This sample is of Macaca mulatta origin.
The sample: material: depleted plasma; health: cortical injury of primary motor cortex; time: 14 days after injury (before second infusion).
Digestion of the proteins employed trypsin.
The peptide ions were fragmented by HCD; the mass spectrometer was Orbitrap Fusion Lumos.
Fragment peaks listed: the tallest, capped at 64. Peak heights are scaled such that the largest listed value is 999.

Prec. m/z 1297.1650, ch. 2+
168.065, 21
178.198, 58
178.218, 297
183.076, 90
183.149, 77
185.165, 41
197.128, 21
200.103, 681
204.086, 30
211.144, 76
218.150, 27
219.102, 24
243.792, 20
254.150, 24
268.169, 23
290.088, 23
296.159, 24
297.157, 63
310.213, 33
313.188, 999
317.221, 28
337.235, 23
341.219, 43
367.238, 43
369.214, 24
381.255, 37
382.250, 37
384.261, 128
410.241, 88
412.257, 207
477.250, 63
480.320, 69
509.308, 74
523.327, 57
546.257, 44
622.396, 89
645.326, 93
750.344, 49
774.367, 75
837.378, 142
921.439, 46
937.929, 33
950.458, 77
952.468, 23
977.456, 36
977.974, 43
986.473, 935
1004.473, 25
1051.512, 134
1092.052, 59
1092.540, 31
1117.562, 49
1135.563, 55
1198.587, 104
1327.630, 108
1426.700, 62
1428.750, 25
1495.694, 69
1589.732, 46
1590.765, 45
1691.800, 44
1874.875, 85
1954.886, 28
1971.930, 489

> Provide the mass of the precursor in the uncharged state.
Using (m/z − 1.00728) × 2, the mass is 2592.315 Da.

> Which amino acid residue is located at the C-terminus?
K (lysine).

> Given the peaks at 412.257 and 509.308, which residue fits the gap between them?
The gap comes to 97.051. The residue that fits is proline (P), residue mass 97.053.

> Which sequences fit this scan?
AQLVPLPPSTYVEFTISGTDC[Carbamidomethyl]VAK
Est. probability: 99%

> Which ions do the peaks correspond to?
313.188: b3
986.473: y18^2
200.103: b2
1971.930: y18
412.257: b4
837.378: y8
1051.512: y10
384.261: a4
1327.630: y12
1198.587: y11
645.326: int PPSTYV
183.076: b2-NH3
622.396: b6
1874.875: y17
950.458: y9
183.149: int PL-CO
211.144: int PL
509.308: b5
477.250: y4
1426.700: y13
750.344: y7
1589.732: y14
546.257: int PPSTY
977.974: y18-NH3^2
341.219: int QLV
977.456: y18-H2O^2
937.929: y17^2
310.213: int LVP
317.221: y3
1954.886: y18-NH3
218.150: y2
296.159: b3-NH3
197.128: int VP

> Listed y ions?
y2, y3, y4, y7, y8, y9, y10, y11, y12, y13, y14, y17 and y18.

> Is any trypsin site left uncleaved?
No missed cleavages.